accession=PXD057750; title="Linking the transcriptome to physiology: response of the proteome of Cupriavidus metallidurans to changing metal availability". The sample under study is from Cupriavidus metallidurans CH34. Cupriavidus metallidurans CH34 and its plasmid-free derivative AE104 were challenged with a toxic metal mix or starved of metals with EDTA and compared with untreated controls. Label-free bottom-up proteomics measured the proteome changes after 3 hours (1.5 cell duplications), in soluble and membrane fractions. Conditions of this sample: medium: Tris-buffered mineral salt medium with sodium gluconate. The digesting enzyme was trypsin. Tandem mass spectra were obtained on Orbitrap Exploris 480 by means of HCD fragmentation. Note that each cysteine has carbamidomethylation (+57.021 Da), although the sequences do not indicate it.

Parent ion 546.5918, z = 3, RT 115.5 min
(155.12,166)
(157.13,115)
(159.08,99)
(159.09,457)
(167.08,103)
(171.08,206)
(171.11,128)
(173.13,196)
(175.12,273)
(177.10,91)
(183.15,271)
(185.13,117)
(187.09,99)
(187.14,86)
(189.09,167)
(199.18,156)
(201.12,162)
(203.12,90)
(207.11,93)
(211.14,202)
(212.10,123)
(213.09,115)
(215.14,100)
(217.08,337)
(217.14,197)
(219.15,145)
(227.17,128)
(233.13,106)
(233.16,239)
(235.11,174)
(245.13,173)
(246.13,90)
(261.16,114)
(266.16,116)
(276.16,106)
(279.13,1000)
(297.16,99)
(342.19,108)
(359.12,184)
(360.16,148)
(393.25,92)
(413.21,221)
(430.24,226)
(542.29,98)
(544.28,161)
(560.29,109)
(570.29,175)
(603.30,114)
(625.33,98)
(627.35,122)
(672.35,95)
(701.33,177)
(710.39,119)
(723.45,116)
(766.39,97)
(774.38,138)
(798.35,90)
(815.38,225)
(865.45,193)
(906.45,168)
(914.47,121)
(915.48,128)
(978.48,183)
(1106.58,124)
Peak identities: 159.09 imm. W, 189.09 a2, 207.11 y3²⁺, 217.08 b2, 276.16 y2, 413.21 y3, 560.29 y4, 906.45 y7, 1106.58 y9
Top candidate: TDEWSLAQFFHKE
Probability: 99%
Modifications: none | Molecular formula: C76H104N18O23 | Theoretical neutral mass: 1636.7522 Da | Error: +0.9 ppm | Bond coverage: 6 of 12 | Protein: Extracellular solute-binding, family 5 ABC-type transporter protein (Rmet_2496, Q1LKF3) | Species: Cupriavidus metallidurans | Precursor neutral mass: 1636.754 Da